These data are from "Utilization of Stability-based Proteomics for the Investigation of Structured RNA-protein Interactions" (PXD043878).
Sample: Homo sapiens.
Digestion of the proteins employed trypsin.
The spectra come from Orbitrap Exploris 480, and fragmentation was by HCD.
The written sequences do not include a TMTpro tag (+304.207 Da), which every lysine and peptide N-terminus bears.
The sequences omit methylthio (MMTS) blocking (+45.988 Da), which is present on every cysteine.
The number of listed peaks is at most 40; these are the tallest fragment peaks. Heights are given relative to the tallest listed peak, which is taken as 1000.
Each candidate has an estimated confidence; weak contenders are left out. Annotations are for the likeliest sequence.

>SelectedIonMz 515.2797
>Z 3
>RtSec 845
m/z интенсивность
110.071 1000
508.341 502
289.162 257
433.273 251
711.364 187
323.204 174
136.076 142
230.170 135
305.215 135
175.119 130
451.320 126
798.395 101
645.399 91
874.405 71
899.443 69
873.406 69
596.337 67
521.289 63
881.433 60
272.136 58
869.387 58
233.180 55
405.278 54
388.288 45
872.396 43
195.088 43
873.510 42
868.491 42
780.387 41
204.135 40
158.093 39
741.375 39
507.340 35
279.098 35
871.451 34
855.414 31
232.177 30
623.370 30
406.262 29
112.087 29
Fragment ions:
  451.320 y1 +K
  508.341 y2 +G
  645.399 y3 +H
  323.204 y3^2
  433.273 b1 +Q
  596.337 b2 +Y
  711.364 b3 +D
  798.395 b4 +S
  899.443 b5 +T
  780.387 b4-H2O
  881.433 b5-H2O
  405.278 a1
  871.451 a5
  195.088 int. HG
  279.098 int. YD
  110.071 imm. H
  136.076 imm. Y
  305.215 whole tag
First choice: QYDSTHGK [very strong]
Modifications: only the fixed ones
Formula: C55[13C]14H108N14[15N]4O21
Calculated mass: 1542.8288 Da
Intensity explained: 69%
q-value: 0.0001
Protein: Glyceraldehyde-3-phosphate dehydrogenase (GAPDH, P04406)
Residues: 48-55
Species: Homo sapiens
Precursor neutral mass: 1542.817 Da
Peptide ends: one end was not made by the enzyme
Order not fixed by the main ion series: none